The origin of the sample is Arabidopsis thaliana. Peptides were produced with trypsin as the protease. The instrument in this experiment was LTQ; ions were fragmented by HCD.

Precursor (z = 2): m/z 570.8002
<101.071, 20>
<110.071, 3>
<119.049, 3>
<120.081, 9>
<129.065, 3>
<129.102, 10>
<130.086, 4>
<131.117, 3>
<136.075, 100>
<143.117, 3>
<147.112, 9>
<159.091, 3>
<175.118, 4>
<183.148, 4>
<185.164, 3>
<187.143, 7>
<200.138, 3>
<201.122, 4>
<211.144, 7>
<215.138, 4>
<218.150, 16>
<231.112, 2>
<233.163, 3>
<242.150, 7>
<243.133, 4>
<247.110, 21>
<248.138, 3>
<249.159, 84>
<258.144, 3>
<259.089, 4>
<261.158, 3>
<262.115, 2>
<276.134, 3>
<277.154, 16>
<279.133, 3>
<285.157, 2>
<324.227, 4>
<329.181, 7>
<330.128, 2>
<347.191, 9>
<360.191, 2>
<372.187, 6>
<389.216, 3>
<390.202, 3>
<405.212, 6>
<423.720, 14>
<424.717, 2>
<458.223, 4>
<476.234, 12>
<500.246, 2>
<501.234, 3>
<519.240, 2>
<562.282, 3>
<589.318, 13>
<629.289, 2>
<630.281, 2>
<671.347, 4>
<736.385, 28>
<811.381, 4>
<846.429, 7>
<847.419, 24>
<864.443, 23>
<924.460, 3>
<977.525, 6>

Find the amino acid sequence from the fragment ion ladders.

The precursor at m/z 570.8002, charge 2+, has a neutral mass of 1139.586 Da.

y series read C-terminus first; origin at water plus a proton (19.018):
y1 147.112: +128.094 = K
y2 218.150: +71.038 = A
y3 347.191: +129.041 = E
y4 476.234: +129.043 = E
y5 589.318: +113.084 = L/I
y6 736.385: +147.067 = F
y7 864.443: +128.058 = Q
y8 977.525: +113.082 = L/I
MH+ exceeds the last y ion by 163.07, corresponding to Y

In the b series, reading runs from the N-terminus and begins at a proton (1.007):
b2 277.154: +276.147 = possibly L/I + Y
b3 405.212: +128.058 = Q

Match = YLQFLEEAK, mass (calc.) = 1139.586 Da. Telling L from I takes more than these masses.

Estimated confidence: very strong, 99%
Marked peaks: 101.071 -> Imm-Q; 120.081 -> Imm-F; 129.102 -> y1-H2O; 130.086 -> y1-NH3; 136.075 -> Imm-Y; 147.112 -> y1; 200.138 -> y2-H2O; 201.122 -> y2-NH3; 215.138 -> LE-CO internal; 218.150 -> y2; 233.163 -> FL-CO internal; 242.150 -> LQ internal; 243.133 -> LE internal; 248.138 -> QF-CO internal; 249.159 -> a2; 259.089 -> EE internal; 261.158 -> FL internal; 276.134 -> QF internal; 277.154 -> b2; 329.181 -> y3-H2O; 330.128 -> EEA internal; 347.191 -> y3; 389.216 -> LQF internal; 390.202 -> FLE internal; 405.212 -> b3; 423.720 -> y7-H2O^2; 458.223 -> y4-H2O; 476.234 -> y4; 519.240 -> FLEE internal; 562.282 -> precursor-NH3^2; 589.318 -> y5; 736.385 -> y6; 846.429 -> y7-H2O; 847.419 -> y7-NH3; 864.443 -> y7; 977.525 -> y8